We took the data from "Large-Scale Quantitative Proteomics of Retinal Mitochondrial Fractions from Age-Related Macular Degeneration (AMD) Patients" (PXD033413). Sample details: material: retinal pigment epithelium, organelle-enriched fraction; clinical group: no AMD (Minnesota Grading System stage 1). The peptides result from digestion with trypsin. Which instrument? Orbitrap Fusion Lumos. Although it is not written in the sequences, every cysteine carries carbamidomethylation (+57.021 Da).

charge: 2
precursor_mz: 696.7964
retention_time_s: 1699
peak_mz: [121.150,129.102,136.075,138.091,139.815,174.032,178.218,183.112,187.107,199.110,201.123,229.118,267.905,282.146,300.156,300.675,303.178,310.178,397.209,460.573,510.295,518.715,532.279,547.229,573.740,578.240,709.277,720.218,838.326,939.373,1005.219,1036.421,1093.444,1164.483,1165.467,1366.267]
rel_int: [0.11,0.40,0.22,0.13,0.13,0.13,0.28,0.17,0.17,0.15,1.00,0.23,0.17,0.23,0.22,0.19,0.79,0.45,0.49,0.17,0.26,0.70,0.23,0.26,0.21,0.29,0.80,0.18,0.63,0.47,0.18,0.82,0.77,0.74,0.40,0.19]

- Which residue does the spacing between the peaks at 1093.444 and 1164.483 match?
  A residue mass of 71.037, that of alanine (A), matches the observed gap of 71.039.

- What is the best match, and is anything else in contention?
  EVAGPTEMCDQR
Confidence: 0.99

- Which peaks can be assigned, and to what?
  PT internal: 199.110
a2: 201.123
b2: 229.118
b3-H2O: 282.146
b3: 300.156
y2: 303.178
y8(2+): 518.715
y9(2+): 547.229
y10-H2O(2+): 573.740
y4: 578.240
y5: 709.277
y6: 838.326
y7: 939.373
y8: 1036.421
y9: 1093.444
y10: 1164.483

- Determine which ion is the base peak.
  You are looking at a2 at m/z 201.123, which corresponds to the first 2 residues (EV), charge 1+, minus CO.